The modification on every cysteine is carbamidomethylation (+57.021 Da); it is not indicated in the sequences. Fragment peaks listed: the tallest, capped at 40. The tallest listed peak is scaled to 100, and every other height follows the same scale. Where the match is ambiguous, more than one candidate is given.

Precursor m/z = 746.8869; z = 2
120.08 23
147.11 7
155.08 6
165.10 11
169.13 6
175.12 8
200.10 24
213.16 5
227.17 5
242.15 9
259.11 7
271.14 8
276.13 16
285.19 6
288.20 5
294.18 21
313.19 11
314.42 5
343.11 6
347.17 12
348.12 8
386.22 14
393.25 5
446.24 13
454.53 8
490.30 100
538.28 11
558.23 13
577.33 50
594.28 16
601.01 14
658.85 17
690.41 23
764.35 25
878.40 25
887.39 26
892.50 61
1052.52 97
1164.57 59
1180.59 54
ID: GAALQCAMLSPVFK (almost certain, 99%)
Monoisotopic mass: 1491.7578 Da
Backbone bonds with an ion: 10 of 13
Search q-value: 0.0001
Protein's organism: Chlamydomonas reinhardtii
Observed mass: 1491.759 Da
Order not shown by the fragments: G1-A3, A7-M8
Matched peaks:
- y4+, 490.30
- y9+, 1052.52
- y8+, 892.50
- y10+, 1180.59
- y5+, 577.33
- b3+, 200.10
- immonium F, 120.08
- y6+, 690.41
- y2+, 294.18
- b4+, 313.19
- internal LQ, 242.15
- y1+, 147.11
- a4+, 285.19
- y3+, 393.25

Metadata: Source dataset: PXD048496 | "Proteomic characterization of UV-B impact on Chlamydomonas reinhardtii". This one is from Chlamydomonas reinhardtii. Sample details: material: cells, membrane-enriched pellet; treatment: control (UV-B blocked); time: 16 h; medium: High Salt Medium. Enzymatic digestion was performed using trypsin. Run on Q Exactive HF.